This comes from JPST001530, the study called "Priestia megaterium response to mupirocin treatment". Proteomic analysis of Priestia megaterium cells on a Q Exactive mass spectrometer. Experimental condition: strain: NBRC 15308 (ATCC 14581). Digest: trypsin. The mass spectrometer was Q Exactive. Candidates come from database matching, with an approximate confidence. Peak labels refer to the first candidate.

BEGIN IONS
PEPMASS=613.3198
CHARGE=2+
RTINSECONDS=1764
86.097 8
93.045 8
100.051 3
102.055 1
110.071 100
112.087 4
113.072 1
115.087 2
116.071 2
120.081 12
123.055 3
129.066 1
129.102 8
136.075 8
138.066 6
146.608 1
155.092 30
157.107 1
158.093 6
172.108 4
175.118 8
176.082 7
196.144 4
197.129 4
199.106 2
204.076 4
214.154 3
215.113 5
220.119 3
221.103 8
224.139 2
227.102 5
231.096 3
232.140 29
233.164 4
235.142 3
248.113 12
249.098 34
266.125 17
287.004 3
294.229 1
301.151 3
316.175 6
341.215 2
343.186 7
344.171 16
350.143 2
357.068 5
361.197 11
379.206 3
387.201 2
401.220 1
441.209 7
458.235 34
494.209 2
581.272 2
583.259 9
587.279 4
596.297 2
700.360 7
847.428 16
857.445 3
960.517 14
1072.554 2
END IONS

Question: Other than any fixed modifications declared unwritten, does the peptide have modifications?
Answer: Modifications to report: none.

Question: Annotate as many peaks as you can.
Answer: 175.118: y1 +R, 232.140: y2 +G, 458.235: y4 +PE, 587.279: y5 +E, 700.360: y6 +L, 847.428: y7 +F, 960.517: y8 +I, 266.125: b2 +HQ, 379.206: b3 +I, 157.107: y1-H2O, 158.093: y1-NH3, 215.113: y2-NH3, 441.209: y4-NH3, 248.113: b2-H2O, 249.098: b2-NH3, 361.197: b3-H2O, 199.106: internal EP-CO, 227.102: internal EP, 86.097: imm L/I, 102.055: imm E, 110.071: imm H, 112.087: imm R-NH3, 120.081: imm F

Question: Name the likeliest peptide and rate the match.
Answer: HQIFLEPEGR 0.99